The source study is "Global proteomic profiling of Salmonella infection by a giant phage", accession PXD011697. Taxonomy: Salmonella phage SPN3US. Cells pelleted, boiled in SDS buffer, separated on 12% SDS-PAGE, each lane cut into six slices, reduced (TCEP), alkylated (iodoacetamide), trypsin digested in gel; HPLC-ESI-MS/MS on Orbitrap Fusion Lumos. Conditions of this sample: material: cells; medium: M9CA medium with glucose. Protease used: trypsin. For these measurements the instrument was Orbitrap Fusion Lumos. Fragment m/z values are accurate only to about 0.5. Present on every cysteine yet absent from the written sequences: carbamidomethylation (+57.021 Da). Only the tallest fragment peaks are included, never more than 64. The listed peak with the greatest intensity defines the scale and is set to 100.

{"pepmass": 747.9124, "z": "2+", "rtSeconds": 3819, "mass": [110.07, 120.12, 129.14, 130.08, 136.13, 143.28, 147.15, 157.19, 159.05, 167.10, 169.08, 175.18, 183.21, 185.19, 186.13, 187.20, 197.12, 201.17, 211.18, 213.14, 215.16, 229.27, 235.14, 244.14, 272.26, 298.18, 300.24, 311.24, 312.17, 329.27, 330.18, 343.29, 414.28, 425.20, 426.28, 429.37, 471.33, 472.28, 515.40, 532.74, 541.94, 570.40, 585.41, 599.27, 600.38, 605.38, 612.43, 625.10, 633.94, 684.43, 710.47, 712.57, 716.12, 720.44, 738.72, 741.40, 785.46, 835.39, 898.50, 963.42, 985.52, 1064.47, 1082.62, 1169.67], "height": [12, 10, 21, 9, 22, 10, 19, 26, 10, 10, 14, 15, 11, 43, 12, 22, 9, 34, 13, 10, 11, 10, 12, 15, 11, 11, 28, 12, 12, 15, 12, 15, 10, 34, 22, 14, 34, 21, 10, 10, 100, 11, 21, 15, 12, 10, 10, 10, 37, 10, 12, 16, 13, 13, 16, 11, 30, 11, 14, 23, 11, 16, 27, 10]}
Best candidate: DIPSPSITNVPAGVK
Estimated probability: 99%
Alternative assignments: none
Formula: C66H111N17O22 | Precursor mass error: +0.9 ppm | Matched intensity: 38% | Bonds covered: 10 of 14 | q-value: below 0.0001 | Residues the ladder does not order: D1-I2, P11-V14
Peaks accounted for: 129.14 -> y1-18, 147.15 -> y1, 201.17 -> a2, 211.18 -> b2-18, 229.27 -> b2, 298.18 -> a3, 471.33 -> y5, 541.94 -> y11^2, 570.40 -> y6, 585.41 -> y12^2, 633.94 -> y13^2, 684.43 -> y7, 710.47 -> b7, 785.46 -> y8, 898.50 -> y9, 985.52 -> y10, 1082.62 -> y11, 1169.67 -> y12